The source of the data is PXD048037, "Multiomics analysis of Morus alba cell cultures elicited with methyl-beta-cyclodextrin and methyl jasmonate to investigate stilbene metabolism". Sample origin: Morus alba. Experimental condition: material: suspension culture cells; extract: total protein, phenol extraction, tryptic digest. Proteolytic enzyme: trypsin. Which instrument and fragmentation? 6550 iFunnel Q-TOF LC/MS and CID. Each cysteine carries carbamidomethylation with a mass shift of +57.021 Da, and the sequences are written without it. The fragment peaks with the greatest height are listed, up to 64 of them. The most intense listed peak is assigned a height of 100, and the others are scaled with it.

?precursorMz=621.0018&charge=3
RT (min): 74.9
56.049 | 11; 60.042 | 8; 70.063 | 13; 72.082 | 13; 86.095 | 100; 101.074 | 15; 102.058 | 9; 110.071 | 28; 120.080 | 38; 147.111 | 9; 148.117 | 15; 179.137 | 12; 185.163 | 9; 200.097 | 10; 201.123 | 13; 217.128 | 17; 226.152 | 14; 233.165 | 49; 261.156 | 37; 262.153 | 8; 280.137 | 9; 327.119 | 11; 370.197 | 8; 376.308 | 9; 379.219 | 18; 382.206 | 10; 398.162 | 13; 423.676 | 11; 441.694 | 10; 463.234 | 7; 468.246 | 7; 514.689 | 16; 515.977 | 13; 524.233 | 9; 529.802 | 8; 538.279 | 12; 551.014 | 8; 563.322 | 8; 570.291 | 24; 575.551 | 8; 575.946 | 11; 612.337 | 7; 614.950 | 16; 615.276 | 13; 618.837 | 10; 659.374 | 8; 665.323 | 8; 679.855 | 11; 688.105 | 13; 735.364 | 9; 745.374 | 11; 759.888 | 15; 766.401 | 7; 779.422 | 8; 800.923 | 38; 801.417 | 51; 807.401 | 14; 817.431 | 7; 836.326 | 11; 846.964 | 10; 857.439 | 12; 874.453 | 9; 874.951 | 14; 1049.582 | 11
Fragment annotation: 147.111 is y1, 468.246 is y4, 766.401 is y7, 1049.582 is y10, 679.855 is y13(2+), 800.923 is y15(2+), 874.453 is y16(2+), 261.156 is b2, 463.234 is b8(2+), 201.123 is y2-NH3, 735.364 is y14-H2O(2+), 233.165 is a2, 72.082 is Imm-V, 86.095 is Imm-L/I, 110.071 is Imm-H, 120.080 is Imm-F, 801.417 is y15(2+) 13C, 874.951 is y16(2+) 13C
Proposed sequence: IFLEDGHLIGVAQSYAK [0.99]
Modifications: none; Molecular formula: C86H133N21O25; Monoisotopic mass: 1859.9781 Da; Bonds covered: 8 of 16; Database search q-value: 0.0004; From protein: Aspartate aminotransferase (L484_010371, W9RZ69); Position in protein: 254-270; Observed mass: 1859.984 Da; Order not fixed by the main ion series: L3-E4, D5-H7, I9-G10, V11-Q13, S14-A16